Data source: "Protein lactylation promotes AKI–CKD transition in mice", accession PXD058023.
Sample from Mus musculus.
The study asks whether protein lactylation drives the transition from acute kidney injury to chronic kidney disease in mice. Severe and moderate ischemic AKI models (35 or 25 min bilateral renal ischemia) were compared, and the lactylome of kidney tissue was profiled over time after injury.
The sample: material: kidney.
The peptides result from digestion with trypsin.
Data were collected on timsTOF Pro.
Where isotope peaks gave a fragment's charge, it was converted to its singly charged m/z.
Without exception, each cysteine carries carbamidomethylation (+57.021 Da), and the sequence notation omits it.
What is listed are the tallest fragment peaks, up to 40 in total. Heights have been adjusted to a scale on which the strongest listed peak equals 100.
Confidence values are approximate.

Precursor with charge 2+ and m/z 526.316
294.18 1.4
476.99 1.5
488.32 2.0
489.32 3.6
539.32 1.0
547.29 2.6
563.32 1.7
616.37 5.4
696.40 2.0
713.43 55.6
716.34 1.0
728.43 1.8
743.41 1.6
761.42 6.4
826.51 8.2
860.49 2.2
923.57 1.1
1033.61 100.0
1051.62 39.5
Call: QPLPQK[+86.0368]VR, fairly high
Mods: hydroxyisobutyrylation on K6; Monoisotopic mass: 1050.6186 Da; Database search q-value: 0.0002; Source protein: Ketohexokinase (Khk, P97328); Position in protein: 160-167; Species: Mus musculus; Precursor neutral mass: 1050.617 Da
What each peak is: y3+ 488.32 | PQK[+86.0368]V internal 539.32 | b5-NH3+ 547.29 | y4+ 616.37 | y5-NH3+ 696.40 | y5+ 713.43 | b6-NH3+ 761.42 | y6+ 826.51 | b7-NH3+ 860.49 | y7+ 923.57 | p+ 1051.62